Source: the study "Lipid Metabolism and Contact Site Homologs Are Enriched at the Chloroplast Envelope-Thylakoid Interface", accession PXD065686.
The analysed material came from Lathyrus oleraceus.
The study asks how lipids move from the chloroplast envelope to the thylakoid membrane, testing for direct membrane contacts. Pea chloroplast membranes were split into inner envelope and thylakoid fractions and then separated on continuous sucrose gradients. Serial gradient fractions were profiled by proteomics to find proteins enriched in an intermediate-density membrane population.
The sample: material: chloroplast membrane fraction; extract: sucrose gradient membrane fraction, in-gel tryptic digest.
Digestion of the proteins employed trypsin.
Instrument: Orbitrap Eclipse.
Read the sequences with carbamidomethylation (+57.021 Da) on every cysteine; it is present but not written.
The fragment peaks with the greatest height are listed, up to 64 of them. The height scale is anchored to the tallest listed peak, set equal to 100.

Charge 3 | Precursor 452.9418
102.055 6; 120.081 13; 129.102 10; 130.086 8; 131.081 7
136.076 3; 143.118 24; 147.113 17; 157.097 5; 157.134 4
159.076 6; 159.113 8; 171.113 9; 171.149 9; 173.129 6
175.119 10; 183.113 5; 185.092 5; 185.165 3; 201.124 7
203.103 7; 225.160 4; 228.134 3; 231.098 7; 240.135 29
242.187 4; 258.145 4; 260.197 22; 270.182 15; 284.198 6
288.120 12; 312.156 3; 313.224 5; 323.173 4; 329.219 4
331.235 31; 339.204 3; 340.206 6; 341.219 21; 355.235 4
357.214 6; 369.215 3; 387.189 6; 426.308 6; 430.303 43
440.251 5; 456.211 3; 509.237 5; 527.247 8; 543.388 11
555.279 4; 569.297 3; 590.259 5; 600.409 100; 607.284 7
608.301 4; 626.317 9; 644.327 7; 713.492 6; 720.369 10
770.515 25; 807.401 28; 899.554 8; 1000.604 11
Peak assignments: 147.113 [y1 +K], 260.197 [y2 +L], 331.235 [y3 +A], 430.303 [y4 +V], 543.388 [y5 +L], 600.409 [y6 +G], 713.492 [y7 +L], 770.515 [y8 +G], 899.554 [y9 +E], 1000.604 [y10 +T], 159.076 [b2 +AS], 258.145 [b3 +V], 357.214 [b4 +V], 644.327 [b7 +TEG], 129.102 [y1-H2O], 130.086 [y1-NH3], 242.187 [y2-H2O], 313.224 [y3-H2O], 240.135 [b3-H2O], 339.204 [b4-H2O], 440.251 [b5-H2O], 569.297 [b6-H2O], 626.317 [b7-H2O], 131.081 [a2], 329.219 [a4], 143.118 [GL-CO internal], 171.113 [GL internal], 173.129 [VT-CO internal], 183.113 [VT-H2O internal], 201.124 [VT internal], 203.103 [TE-CO internal], 228.134 [GLG internal], 231.098 [TE internal], 270.182 [GLV internal], 284.198 [LGL internal], 288.120 [TEG internal], 341.219 [GLGL internal], 387.189 [VTEG internal], 102.055 [Imm-E]
Top candidate: ASVVTEGLGLVALK, 99%
Error: +0.8 ppm; Share of listed intensity explained: 76%; Cleavages seen: 12 of 13; From protein: Ribulose-1,5 bisphosphate carboxylase/oxygenase large subunit N-methyltransferase, chloroplastic (RBCMT, Q43088); Protein positions: 75-88; Taxon: Pisum sativum; Residues the ladder does not order: A1-S2